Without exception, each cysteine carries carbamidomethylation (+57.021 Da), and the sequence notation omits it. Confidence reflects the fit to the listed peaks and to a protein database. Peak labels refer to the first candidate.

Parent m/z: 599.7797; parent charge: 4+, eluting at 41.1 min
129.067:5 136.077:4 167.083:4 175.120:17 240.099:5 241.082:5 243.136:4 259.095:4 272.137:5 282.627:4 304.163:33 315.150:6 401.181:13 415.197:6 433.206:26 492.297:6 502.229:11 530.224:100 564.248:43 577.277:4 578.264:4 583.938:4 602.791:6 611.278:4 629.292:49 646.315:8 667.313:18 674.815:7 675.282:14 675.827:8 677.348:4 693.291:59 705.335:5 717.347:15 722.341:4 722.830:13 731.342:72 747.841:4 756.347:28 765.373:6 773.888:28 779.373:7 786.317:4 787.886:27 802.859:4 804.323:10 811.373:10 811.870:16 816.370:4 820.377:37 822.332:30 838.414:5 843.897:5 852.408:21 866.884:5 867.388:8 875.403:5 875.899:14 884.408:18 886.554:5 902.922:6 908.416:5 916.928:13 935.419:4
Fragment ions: {"y1": 175.120, "y2": 304.163, "y3": 433.206, "y4": 564.248, "y4++": 282.627, "y5": 693.291, "y6": 822.332, "y7": 935.419, "y10++": 674.815, "y11++": 756.347, "y12++": 820.377, "y13++": 884.408, "b2": 272.137, "b3": 401.181, "b4": 530.224, "b5": 629.292, "b5++": 315.150, "b9++": 602.791, "b10++": 667.313, "b11++": 731.342, "b12++": 787.886, "b13++": 852.408, "b14++": 916.928, "y3-H2O": 415.197, "y5-H2O": 675.282, "y6-H2O": 804.323, "y11-NH3++": 747.841, "y12-H2O++": 811.373, "y12-NH3++": 811.870, "y13-H2O++": 875.403, "y13-NH3++": 875.899, "b5-H2O": 611.278, "b11-H2O++": 722.341, "b11-NH3++": 722.830, "b12-NH3++": 779.373, "b13-NH3++": 843.897, "b14-NH3++": 908.416, "a4": 502.229, "internal-EE-H2O": 241.082, "internal-LE": 243.136, "internal-EE": 259.095, "internal-QYRE": 577.277, "imm Y": 136.077}
Potential peptides:
1. RDEEVQQYREQLEEMEER	99%
Modifications: none
Molecular formula: C97H154N30O39S
Calculated mass: 2395.0710 Da
Intensity explained: 85%
Protein's organism: Homo sapiens
Observed mass: 2395.090 Da

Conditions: The specimen is from Homo sapiens. enzyme=trypsin. Fragmentation technique: HCD.